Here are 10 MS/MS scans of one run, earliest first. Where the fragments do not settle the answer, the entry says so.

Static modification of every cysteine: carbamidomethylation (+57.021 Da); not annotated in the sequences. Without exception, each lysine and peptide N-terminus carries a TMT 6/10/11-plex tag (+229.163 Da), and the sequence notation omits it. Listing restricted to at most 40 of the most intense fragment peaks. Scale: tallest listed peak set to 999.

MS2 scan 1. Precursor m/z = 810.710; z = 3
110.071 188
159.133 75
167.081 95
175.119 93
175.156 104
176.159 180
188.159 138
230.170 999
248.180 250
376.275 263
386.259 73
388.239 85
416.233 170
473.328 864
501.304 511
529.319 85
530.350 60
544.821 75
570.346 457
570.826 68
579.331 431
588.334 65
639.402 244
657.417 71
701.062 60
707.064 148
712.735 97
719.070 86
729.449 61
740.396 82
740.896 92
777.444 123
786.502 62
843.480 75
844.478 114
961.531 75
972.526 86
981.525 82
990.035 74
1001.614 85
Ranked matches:
- GEIKDSS(+79.97)PSSS(+79.97)PS(+79.97)PK, 40%
- GEIKDSS(+79.97)PSS(+79.97)S(+79.97)PSPK, 15%
- GEIKDSS(+79.97)PSS(+79.97)SPS(+79.97)PK, 15%
- GEIKDSS(+79.97)PS(+79.97)SSPS(+79.97)PK, 10%
The peaks do not settle the modification site.
Precursor neutral mass: 2429.108 Da
Peak annotations for the leading candidate:
230.170	whole tag
376.275	y1
388.239	a2
416.233	b2
473.328	y2
501.304	b5++
529.319	b3
544.821	b6++
579.331	b7-H3PO4++
639.402	y4-H3PO4

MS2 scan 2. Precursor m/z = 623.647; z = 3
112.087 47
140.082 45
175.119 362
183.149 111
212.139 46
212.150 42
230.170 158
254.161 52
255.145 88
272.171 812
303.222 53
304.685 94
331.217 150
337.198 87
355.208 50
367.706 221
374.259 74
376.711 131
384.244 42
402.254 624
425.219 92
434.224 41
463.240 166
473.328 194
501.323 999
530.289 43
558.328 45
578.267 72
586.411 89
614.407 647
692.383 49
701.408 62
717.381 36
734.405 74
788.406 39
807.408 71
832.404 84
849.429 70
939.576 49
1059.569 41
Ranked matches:
- TAVIPIN(+0.98)GS(+79.97)PRT(+79.97)PR, 80%
- TAVIPINGS(+79.97)PRT(+79.97)PR picked at isotope +1, 10%
The 1 Da shift has two readings: isotope or deamidation.
Precursor neutral mass: 1867.919 Da
Peak annotations for the leading candidate:
112.087	imm R-NH3
175.119	y1
230.170	whole tag
254.161	y2-H2O
255.145	y2-NH3
272.171	y2
303.222	a1
304.685	y5-H3PO4++
331.217	b1
355.208	y3-H3PO4
374.259	a2
384.244	b2-H2O
402.254	b2
473.328	a3
501.323	b3
586.411	a4
614.407	b4
939.576	b7

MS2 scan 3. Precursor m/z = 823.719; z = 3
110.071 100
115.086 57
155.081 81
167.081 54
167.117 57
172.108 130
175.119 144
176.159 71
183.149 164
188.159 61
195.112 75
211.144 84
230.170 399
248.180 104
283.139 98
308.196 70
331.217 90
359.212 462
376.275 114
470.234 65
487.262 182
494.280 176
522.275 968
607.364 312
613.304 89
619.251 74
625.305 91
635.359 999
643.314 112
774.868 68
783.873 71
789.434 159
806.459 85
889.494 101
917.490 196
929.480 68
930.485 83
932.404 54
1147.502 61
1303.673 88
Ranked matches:
- EYIPGQPPLSQSSDSS(+79.97)PTRN, 70%
- EYIPGQPPLSQSSDS(+79.97)SPTRN, 15%
The peaks do not settle the modification site.
Precursor neutral mass: 2468.135 Da
Peak annotations for the leading candidate:
155.081	int PG
167.117	int PP-CO
183.149	int IP-CO
195.112	int PP
211.144	int IP
230.170	whole tag
283.139	int PGQ
308.196	int PPL
331.217	a1
359.212	b1
470.234	y4-NH3
487.262	y4
494.280	a2
522.275	b2
607.364	a3
635.359	b3
643.314	y6-H3PO4
789.434	b5
889.494	a6
917.490	b6
932.404	y9-H3PO4
1147.502	y11-H3PO4

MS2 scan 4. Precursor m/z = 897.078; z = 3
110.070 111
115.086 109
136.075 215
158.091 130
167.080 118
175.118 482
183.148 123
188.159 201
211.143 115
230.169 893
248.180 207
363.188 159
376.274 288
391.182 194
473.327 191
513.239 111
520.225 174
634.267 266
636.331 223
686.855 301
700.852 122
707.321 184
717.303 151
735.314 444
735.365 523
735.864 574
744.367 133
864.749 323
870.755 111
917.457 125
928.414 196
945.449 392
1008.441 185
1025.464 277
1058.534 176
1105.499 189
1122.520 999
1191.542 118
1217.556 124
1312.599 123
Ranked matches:
- CEN(+0.98)T(+79.97)PLIGRESPPPSYTSSMR, 90%
Share of listed intensity explained: 53%; Precursor neutral mass: 2688.212 Da; Order taken from the database: C1-N3, T4-S11, P14-T17, S18-M20
Peak annotations:
136.075	imm Y
158.091	y1-NH3
175.118	y1
230.169	whole tag
513.239	y9++
634.267	b3
717.303	b4-H3PO4
735.365	b11-H3PO4++
735.864	b11-H3PO4++ isotope
928.414	y8
1008.441	y9-NH3
1025.464	y9
1105.499	b17++
1122.520	y10
1191.542	y11-H2O

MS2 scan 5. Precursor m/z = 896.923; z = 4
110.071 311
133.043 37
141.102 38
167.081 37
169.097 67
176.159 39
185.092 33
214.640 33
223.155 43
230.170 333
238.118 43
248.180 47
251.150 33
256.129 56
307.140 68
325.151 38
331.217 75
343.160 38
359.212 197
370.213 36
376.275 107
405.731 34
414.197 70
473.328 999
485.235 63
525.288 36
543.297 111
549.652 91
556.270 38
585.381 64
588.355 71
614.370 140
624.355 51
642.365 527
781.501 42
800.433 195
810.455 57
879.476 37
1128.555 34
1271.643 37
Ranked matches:
- EPSVPASCAVSATYERS(+79.97)PS(+79.97)PAHLPDDPK picked at isotope +1, 35%
- EPSVPASCAVS(+79.97)ATYERS(+79.97)PSPAHLPDDPK picked at isotope +1, 10%
- EPSVPASCAVS(+79.97)ATYERSPS(+79.97)PAHLPDDPK picked at isotope +1, 10%
- EPSVPASCAVSATY(+79.97)ERS(+79.97)PSPAHLPDDPK picked at isotope +1, 5%
The peaks do not settle the modification site.
Precursor neutral mass: 3583.663 Da (M+1 peak)
Peak annotations for the leading candidate:
110.071	imm H
133.043	imm C(cam)
141.102	int PA-CO
167.081	int PS-H2O
169.097	int PA
185.092	int PS
223.155	int HL-CO
230.170	whole tag
238.118	int PAS-H2O
251.150	int HL
256.129	int PAS
331.217	a1
359.212	b1
376.275	y1
473.328	y2
525.288	b3-H2O
543.297	b3
588.355	y3
614.370	a4
624.355	b4-H2O
642.365	b4
800.433	y5
810.455	b6
879.476	b7-H2O
1128.555	b9

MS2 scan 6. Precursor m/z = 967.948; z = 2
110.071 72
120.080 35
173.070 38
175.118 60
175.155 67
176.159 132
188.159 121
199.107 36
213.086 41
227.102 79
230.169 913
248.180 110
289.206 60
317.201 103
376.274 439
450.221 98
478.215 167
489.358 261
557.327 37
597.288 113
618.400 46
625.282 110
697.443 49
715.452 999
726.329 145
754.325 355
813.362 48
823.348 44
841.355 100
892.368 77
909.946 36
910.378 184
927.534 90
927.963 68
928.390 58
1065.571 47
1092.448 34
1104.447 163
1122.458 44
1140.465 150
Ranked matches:
- SCFESS(+79.97)PDPELK picked at isotope +1, 55%
- SCFES(+79.97)SPDPELK picked at isotope +1, 25%
The peaks do not settle the modification site.
Precursor neutral mass: 1933.881 Da (M+1 peak)
Peak annotations for the leading candidate:
120.080	imm F
230.169	whole tag
289.206	a1
317.201	b1
376.274	y1
489.358	y2
618.400	y3
697.443	y4-H2O
715.452	y4
927.534	y6

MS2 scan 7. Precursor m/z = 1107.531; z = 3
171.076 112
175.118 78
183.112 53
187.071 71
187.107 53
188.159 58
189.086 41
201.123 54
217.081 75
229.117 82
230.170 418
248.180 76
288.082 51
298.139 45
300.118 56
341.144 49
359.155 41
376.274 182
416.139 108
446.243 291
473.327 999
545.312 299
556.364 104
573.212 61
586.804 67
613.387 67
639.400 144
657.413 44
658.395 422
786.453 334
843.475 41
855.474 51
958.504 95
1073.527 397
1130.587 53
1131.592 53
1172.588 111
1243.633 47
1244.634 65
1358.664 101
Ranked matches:
- TDVIQGDDVADATSEVEVSSTSETT(+79.97)PK picked at isotope +1, 90%
Share of listed intensity explained: 84%; Precursor neutral mass: 3319.571 Da (M+1 peak); Order taken from the database: T1-D2, A12-T25
Peak annotations:
171.076	int TS-H2O
187.071	int AD
187.107	int VS
189.086	int TS
201.123	int EV-CO
217.081	int SE
229.117	int EV
230.170	whole tag
288.082	int GDD
359.155	int ADAT
376.274	y1
416.139	int QGDD
446.243	b2
473.327	y2
545.312	b3
556.364	y3-H3PO4
657.413	y4-H3PO4
658.395	b4
786.453	b5
843.475	b6
958.504	b7
1073.527	b8
1172.588	b9
1243.633	b10
1244.634	b10 isotope
1358.664	b11

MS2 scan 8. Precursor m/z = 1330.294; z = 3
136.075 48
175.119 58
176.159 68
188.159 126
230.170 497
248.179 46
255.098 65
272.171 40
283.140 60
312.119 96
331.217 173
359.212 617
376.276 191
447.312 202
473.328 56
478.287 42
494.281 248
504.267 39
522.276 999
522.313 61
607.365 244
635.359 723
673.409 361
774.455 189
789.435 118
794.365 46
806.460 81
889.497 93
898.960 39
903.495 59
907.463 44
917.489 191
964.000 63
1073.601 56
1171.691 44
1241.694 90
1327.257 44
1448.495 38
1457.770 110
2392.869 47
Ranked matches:
- EYIPGQPPLS(+79.97)QS(+79.97)SDSSPTRN(+0.98)SEPAGLETPEAK, 20%
- EYIPGQPPLS(+79.97)QSSDSS(+79.97)PTRNSEPAGLETPEAK picked at isotope +1, 10%
- EYIPGQPPLSQSSDS(+79.97)S(+79.97)PTRNSEPAGLETPEAK picked at isotope +1, 5%
- EYIPGQPPLSQSS(+79.97)DSS(+79.97)PTRNSEPAGLETPEAK picked at isotope +1, 5%
Precursor neutral mass: 3987.860 Da
Peak annotations for the leading candidate:
136.075	imm Y
230.170	whole tag
283.140	int PGQ
331.217	a1
359.212	b1
376.276	y1
447.312	y2
494.281	a2
504.267	b2-H2O
522.276	b2
607.365	a3
635.359	b3
673.409	y4
774.455	y5
789.435	b5
889.497	a6
903.495	y6
917.489	b6
964.000	y16++
1073.601	y8
1241.694	y10
1457.770	y12

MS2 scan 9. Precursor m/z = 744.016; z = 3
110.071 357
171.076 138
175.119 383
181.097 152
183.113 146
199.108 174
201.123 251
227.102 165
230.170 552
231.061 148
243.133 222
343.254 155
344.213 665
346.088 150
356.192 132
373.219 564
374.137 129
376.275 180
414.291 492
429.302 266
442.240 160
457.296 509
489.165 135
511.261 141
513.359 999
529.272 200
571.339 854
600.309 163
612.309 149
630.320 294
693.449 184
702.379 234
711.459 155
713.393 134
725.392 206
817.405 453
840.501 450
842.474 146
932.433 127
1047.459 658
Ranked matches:
- NINMDN(+0.98)DLEVLTS(+79.97)SPTR picked at isotope +1, 90%
Share of listed intensity explained: 60%; Precursor neutral mass: 2229.026 Da (M+1 peak); Order taken from the database: L8-S14, P15-T16
Peak annotations:
175.119	y1
181.097	int PT-H2O
199.108	int PT
230.170	whole tag
231.061	int DN(+0.98)
243.133	int LE
344.213	b1
346.088	int DN(+0.98)D
356.192	y3-NH3
373.219	y3
429.302	a2
442.240	y4-H2O
457.296	b2
529.272	y5-H3PO4
571.339	b3
630.320	y6-H3PO4
702.379	b4
817.405	b5
842.474	y8-H3PO4
932.433	b6
1047.459	b7

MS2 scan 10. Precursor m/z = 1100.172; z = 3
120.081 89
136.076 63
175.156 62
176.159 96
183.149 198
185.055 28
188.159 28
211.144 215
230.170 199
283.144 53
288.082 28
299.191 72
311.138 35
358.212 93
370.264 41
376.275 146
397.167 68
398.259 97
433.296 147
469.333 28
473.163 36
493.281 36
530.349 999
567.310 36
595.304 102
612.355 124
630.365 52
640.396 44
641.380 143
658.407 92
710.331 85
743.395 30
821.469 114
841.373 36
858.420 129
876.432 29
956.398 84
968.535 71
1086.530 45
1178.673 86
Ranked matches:
- S(+79.97)VVDM(+15.99)DLDDTDDGDDNAPLFYQPGK picked at isotope +2, 90%
Share of listed intensity explained: 80%; Precursor neutral mass: 3297.494 Da (M+2 peak); Order taken from the database: M5-A17, P18-L19
Peak annotations:
120.081	imm F
136.076	imm Y
183.149	int PL-CO
211.144	int PL
230.170	whole tag
283.144	int FY-CO
288.082	int DDG
311.138	int FY
358.212	int PLF
376.275	y1
397.167	b1
398.259	b2-H3PO4
433.296	y2
530.349	y3
567.310	a3
595.304	b3
612.355	b4-H3PO4
640.396	y4-H2O
641.380	y4-NH3
658.407	y4
710.331	b4
821.469	y5
968.535	y6
1178.673	y8

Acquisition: The sample derives from Homo sapiens. Protease for the digest: trypsin. The instrument was Q Exactive.